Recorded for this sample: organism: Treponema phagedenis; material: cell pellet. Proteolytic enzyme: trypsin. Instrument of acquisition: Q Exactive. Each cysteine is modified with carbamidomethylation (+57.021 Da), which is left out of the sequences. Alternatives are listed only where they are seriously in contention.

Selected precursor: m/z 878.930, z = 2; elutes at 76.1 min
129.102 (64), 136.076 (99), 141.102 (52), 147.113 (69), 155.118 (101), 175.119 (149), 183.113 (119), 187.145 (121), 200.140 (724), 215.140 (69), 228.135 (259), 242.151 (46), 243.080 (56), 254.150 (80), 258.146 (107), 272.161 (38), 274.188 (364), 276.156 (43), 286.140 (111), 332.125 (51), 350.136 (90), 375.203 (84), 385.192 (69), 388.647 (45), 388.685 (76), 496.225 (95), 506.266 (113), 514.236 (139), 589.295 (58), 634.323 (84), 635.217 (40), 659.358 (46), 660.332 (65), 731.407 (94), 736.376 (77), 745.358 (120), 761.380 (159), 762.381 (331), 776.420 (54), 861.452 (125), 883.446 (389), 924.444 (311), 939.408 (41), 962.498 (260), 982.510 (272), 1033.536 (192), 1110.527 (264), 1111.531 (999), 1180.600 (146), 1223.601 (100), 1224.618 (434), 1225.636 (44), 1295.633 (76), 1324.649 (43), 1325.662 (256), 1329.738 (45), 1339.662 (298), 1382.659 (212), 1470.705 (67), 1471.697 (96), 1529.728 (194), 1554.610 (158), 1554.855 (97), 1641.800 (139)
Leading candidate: NIFSDFATVQQMVEK
Confidence: confident, 99%
Bonds covered: 12 of 14 | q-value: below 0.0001 | Precursor neutral mass: 1755.845 Da
Ion assignments: 129.102: y(1)-H2O; 147.113: y(1); 200.140: a(2); 228.135: b(2); 254.150: internal ATV-H2O; 258.146: y(2)-H2O; 272.161: internal ATV; 276.156: y(2); 332.125: internal FSD-H2O; 350.136: internal FSD; 375.203: b(3); 506.266: y(4); 634.323: y(5); 745.358: y(6)-NH3; 762.381: y(6); 861.452: y(7); 962.498: y(8); 1033.536: y(9); 1180.600: y(10); 1295.633: y(11); 1529.728: y(13)
Probable second peptide in the scan: DGIMDLEVFNYNAVR, charge 2, m/z 878.43; its peaks: 175.119: y(1); 274.188: y(2); 286.140: b(3); 736.376: y(6); 883.446: y(7); 982.510: y(8); 1339.662: y(11); 1470.705: y(12)